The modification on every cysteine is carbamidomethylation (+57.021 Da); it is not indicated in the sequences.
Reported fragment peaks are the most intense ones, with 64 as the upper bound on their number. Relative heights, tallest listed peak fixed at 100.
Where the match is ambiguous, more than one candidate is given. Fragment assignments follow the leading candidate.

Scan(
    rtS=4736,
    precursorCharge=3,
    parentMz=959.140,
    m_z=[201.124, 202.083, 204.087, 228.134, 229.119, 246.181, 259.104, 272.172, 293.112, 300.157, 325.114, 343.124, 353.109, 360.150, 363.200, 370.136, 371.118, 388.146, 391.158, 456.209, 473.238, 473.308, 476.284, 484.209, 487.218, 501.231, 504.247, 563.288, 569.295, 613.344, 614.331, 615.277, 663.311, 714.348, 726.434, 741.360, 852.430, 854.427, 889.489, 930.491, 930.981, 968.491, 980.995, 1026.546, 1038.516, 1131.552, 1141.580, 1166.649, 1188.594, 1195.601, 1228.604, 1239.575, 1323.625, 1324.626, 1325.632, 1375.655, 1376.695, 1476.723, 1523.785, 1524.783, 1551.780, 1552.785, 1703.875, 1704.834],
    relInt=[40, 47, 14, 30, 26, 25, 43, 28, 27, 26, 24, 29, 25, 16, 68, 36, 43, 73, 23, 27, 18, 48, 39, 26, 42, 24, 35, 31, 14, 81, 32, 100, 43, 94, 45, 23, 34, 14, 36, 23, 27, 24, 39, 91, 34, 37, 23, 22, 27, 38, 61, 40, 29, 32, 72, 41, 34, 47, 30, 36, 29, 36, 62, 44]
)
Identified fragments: {"1026.546": "y8", "613.344": "y5", "388.146": "b4", "363.200": "y3", "1703.875": "y15", "1228.604": "y10", "202.083": "b2", "1476.723": "y12", "726.434": "y6", "259.104": "b3", "371.118": "b4-NH3", "201.124": "IS internal", "980.995": "y18 2+", "476.284": "y4", "1131.552": "y20 2+", "889.489": "y7", "370.136": "b4-H2O", "852.430": "y15 2+", "1038.516": "y19 2+", "228.134": "GGL internal", "300.157": "GEI internal", "484.209": "b5-NH3", "501.231": "b5", "1141.580": "y9", "930.491": "y17 2+", "473.238": "a5", "360.150": "a4"}
Candidates:
#1 SNGEILWDTGVGGLTFSDHYLHISTR - near certain, 99%
Modifications: none
Molecular formula: C128H191N35O41
Theoretical neutral mass: 2874.3937 Da
Bonds covered: 18 of 25
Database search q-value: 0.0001
Protein: Maltase (DPMN_083432, A0A9D3Y8W0)
Residues: 1160-1185
Precursor neutral mass: 2874.398 Da
Order not shown by the fragments: S1-N2, G10-V11, G12-L14, T15-F16, S24-R26

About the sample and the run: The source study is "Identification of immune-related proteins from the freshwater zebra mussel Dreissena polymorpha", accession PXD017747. Sample origin: Dreissena polymorpha. Proteins were proteolysed with trypsin. Source instrument: Q Exactive HF.